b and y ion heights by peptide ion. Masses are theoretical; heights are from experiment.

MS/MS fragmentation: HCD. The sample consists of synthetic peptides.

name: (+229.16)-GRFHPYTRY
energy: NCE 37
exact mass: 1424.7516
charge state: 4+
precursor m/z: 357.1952
Peak m/z | height | label
439.230 | 1000 | y3
602.293 | 960 | y4
222.150 | 720 | b2^2
590.361 | 290 | b3
364.214 | 260 | b4^2
287.192 | 110 | b1
699.346 | 100 | y5
295.684 | 80 | b3^2
338.182 | 80 | y2
182.081 | 70 | y1
443.293 | 60 | b2
350.177 | 50 | y5^2

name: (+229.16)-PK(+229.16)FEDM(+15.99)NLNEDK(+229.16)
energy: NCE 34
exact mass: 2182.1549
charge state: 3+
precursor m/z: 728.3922
Peak m/z | height | label
538.313 | 1000 | b5^2
376.276 | 513 | y1
734.388 | 436 | y4
491.303 | 205 | y2
620.345 | 205 | y3
668.852 | 205 | b7^2
480.800 | 154 | b4^2
725.394 | 128 | b8^2
847.472 | 103 | y5
611.831 | 77 | b6^2
904.451 | 77 | b11^2
961.515 | 77 | y6
342.744 | 51 | b2^2
416.278 | 51 | b3^2
782.416 | 51 | b9^2
1075.619 | 51 | b5
960.592 | 26 | b4
1108.551 | 26 | y7

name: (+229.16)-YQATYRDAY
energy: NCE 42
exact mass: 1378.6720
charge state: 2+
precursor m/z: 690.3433
Peak m/z | height | label
521.292 | 1000 | b2
592.329 | 840 | b3
393.234 | 730 | b1
693.377 | 720 | b4
182.081 | 350 | y1
987.453 | 220 | y8
564.288 | 180 | b7^2
344.158 | 170 | y5^2
524.246 | 160 | y4
856.440 | 160 | b5
859.394 | 160 | y7
506.774 | 150 | b6^2
687.310 | 120 | y5
788.357 | 100 | y6
253.118 | 60 | y2
494.230 | 20 | y8^2
599.806 | 20 | b8^2
368.145 | 10 | y3

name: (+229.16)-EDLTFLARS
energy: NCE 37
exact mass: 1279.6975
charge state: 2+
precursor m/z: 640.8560
Peak m/z | height | label
835.440 | 1000 | b5
807.472 | 840 | y7
688.371 | 700 | b4
474.240 | 670 | b2
948.524 | 380 | b6
588.335 | 350 | b8^2
922.499 | 300 | y8
587.324 | 200 | b3
1019.561 | 190 | b7
359.213 | 150 | b1
694.388 | 130 | y6
593.341 | 80 | y5
333.188 | 60 | y3
262.151 | 50 | y2
446.272 | 50 | y4

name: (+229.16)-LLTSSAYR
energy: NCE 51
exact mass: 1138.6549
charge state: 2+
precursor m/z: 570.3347
Peak m/z | height | label
175.119 | 1000 | y1
343.254 | 920 | b1
456.338 | 560 | b2
557.386 | 320 | b3
644.418 | 230 | b4
731.450 | 120 | b5
338.182 | 110 | y2
496.251 | 70 | y4
583.283 | 70 | y5
409.219 | 60 | y3
684.331 | 50 | y6
797.415 | 40 | y7

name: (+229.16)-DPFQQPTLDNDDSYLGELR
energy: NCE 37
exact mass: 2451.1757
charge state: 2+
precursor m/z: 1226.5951
Peak m/z | height | label
345.197 | 1000 | b1
837.446 | 550 | y7
717.377 | 410 | b4
845.435 | 410 | b5
288.203 | 260 | y2
952.473 | 260 | y8
1181.543 | 230 | y10
589.318 | 220 | b3
175.119 | 180 | y1
1607.755 | 130 | y14
442.250 | 90 | b2
474.267 | 80 | y4
587.351 | 50 | y5
1296.570 | 50 | y11
1043.536 | 40 | b7
1271.647 | 40 | b9
750.414 | 30 | y6
1067.500 | 30 | y9
1409.654 | 20 | y12
1510.702 | 20 | y13
417.246 | 10 | y3
942.488 | 10 | b6
1156.620 | 10 | b8
1615.744 | 10 | b12

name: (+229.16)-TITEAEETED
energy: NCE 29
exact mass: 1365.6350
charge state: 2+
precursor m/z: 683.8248
Peak m/z | height | label
874.472 | 1000 | b6
745.429 | 860 | b5
674.392 | 740 | b4
1003.515 | 650 | b7
1104.562 | 260 | b8
263.087 | 190 | y2
364.135 | 150 | y3
444.302 | 140 | b2
545.350 | 130 | b3
134.045 | 70 | y1
331.218 | 50 | b1